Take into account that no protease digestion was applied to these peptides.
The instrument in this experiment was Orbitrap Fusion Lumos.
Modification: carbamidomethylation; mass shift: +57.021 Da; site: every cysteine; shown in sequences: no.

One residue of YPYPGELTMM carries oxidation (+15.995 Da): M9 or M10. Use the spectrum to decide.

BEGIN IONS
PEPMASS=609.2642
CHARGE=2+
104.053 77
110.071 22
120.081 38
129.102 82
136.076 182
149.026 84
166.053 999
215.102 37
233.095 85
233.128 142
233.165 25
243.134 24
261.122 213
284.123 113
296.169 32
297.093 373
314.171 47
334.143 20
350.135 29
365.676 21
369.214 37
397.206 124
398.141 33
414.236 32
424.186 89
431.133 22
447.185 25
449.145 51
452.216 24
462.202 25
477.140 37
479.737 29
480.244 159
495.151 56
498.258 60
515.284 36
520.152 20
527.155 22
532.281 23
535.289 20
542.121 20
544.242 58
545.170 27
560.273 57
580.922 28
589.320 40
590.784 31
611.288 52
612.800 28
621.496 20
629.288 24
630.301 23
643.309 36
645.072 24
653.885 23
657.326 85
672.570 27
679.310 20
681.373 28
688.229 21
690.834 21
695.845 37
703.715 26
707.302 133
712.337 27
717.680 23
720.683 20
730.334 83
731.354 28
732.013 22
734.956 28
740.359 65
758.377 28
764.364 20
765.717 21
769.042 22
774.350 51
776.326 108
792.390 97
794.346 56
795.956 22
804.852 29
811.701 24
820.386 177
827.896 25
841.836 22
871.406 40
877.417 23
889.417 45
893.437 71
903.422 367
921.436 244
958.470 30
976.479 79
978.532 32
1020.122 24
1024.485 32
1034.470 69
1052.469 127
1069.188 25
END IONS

The site is M10, that is, YPYPGELTMM(ox). Fits M10, not M9: y1 at 166.053 and b9 at 1052.469.

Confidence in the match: 99%
Peak annotations: 166.053 y1 | 297.093 y2 | 903.422 b8-H2O | 921.436 b8 | 261.122 b2 | 136.076 immonium Y | 820.386 b7 | 233.128 a2 | 707.302 b6 | 1052.469 b9 | 397.206 int PGEL | 284.123 int PGE | 776.326 y7-H2O | 792.390 a7 | 424.186 b3 | 657.326 int PYPGEL | 233.095 y2-CH4SO | 104.053 immonium M | 893.437 a8 | 1034.470 b9-H2O | 498.258 int PGELT | 544.242 int PYPGE | 794.346 y7 | 398.141 y3 | 1024.485 a9 | 447.185 int YPGE | 243.134 int EL | 334.143 y3-CH4SO | 679.310 a6